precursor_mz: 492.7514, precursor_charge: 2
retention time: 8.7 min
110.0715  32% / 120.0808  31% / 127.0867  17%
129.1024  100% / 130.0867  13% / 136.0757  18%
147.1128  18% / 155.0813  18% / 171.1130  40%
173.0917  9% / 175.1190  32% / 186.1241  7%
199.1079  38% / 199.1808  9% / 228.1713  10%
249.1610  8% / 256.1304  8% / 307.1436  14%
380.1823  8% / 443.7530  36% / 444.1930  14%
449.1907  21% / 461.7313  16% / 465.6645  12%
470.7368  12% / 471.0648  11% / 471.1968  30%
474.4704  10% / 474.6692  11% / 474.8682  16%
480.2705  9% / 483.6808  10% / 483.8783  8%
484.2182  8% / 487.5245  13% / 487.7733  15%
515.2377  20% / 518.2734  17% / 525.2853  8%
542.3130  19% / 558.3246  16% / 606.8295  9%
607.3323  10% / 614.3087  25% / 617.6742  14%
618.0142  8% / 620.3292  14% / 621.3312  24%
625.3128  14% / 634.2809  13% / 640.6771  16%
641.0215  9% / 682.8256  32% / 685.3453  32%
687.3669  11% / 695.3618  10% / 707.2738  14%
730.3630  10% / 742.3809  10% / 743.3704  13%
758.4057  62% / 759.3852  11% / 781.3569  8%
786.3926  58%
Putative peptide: (+26)-TATAVAHC(cam)K, moderate
Neutral mass: 983.488 Da
Identified fragments:
147.1128  y1+
307.1436  y2+
515.2377  y4+
614.3087  y5+
685.3453  y6+
786.3926  y7+
199.1079  b2+
129.1024  y1-H2O+
130.0867  y1-NH3+
171.1130  a2+
110.0715  imm. H

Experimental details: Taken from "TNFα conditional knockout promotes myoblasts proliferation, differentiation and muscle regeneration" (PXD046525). Derived from Mus musculus. The digest was prepared with trypsin. Run on Orbitrap Exploris 480, fragmented with HCD.